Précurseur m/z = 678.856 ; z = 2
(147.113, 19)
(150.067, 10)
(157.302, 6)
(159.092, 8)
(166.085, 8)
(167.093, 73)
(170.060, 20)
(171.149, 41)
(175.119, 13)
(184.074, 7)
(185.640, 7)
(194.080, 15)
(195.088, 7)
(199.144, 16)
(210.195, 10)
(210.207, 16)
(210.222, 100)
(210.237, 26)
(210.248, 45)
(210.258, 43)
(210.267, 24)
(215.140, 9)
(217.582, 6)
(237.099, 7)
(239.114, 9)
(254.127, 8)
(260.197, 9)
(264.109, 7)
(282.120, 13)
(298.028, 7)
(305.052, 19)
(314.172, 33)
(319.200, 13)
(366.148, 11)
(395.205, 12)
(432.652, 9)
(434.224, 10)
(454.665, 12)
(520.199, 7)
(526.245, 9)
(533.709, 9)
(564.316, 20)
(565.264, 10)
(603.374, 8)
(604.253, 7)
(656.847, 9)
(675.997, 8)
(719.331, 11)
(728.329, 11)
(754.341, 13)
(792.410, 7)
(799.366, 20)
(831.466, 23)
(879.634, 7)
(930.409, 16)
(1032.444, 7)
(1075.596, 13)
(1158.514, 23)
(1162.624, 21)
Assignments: 147.11 [y1] | 167.09 [a1] | 254.13 [a2] | 260.20 [y2] | 264.11 [b2-H2O] | 282.12 [b2] | 395.21 [b3] | 526.25 [b4] | 603.37 [y5] | 754.34 [b6] | 831.47 [y7] | 1075.60 [y9] | 1162.62 [y10]
Peptide: H(cam)SLMPMLETLK
How sure: low
Could also be: (cam)-HSLMPMLETLK [very low]
These differ only in where the modification sits.
Protein: Apolipoprotein A-I (Apoa1, Q00623)
Measured neutral mass: 1355.697 Da

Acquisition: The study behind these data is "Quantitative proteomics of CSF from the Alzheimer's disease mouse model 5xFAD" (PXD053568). Species of origin: Mus musculus. The study tests how amyloid pathology in the 5xFAD Alzheimer's disease mouse model changes the cerebrospinal fluid proteome, using an improved CSF collection method. CSF from 7-month-old 5xFAD mice and wild-type littermates (n = 5 each) was analysed by label-free LC-MS/MS with both data-dependent and data-independent acquisition. Experimental condition: material: cerebrospinal fluid. The peptides come from proteins digested with trypsin. These are HCD spectra acquired on Q Exactive HF.